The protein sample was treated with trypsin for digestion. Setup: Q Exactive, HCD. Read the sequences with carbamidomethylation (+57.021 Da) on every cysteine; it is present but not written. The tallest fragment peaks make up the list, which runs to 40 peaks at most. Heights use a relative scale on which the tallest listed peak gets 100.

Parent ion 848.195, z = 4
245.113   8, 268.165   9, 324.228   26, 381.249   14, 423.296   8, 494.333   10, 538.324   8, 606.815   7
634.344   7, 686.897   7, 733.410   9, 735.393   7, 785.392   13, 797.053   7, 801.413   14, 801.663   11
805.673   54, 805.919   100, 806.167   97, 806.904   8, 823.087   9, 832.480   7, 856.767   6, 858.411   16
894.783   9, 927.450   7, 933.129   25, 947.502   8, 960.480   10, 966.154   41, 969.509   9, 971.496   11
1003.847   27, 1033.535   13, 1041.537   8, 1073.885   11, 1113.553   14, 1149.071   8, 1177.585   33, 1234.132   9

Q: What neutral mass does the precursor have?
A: A neutral mass of 3388.751 Da follows from (m/z − 1.00728) × 4.

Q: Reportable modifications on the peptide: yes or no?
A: Negative.

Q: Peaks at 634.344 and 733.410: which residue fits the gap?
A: The residue matching the gap of 99.066 is valine (V), residue mass 99.068.

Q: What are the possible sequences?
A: GIPLIVDNTLGACGALMRPIDHGADVVVESATK (0.99)

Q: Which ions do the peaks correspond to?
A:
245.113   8 [?], 268.165   9 [b3], 324.228   26 [IPL internal], 381.249   14 [b4], 423.296   8 [PLIV internal], 494.333   10 [b5], 538.324   8 [PLIVD internal], 606.815   7 [y12²⁺]
634.344   7 [y6], 686.897   7 [?], 733.410   9 [y7], 735.393   7 [?], 785.392   13 [y23³⁺], 797.053   7 [?], 801.413   14 [?], 801.663   11 [?]
805.673   54 [y31⁴⁺], 805.919   100 [y31⁴⁺ isotope], 806.167   97 [y31⁴⁺ 2nd isotope], 806.904   8 [?], 823.087   9 [y24³⁺], 832.480   7 [y8], 856.767   6 [y25³⁺], 858.411   16 [?]
894.783   9 [y26³⁺], 927.450   7 [?], 933.129   25 [y27³⁺], 947.502   8 [y9], 960.480   10 [?], 966.154   41 [y28³⁺], 969.509   9 [y18²⁺], 971.496   11 [?]
1003.847   27 [y29³⁺], 1033.535   13 [y20²⁺], 1041.537   8 [y30³⁺], 1073.885   11 [y31³⁺], 1113.553   14 [y21²⁺], 1149.071   8 [y22²⁺], 1177.585   33 [y23²⁺], 1234.132   9 [y24²⁺]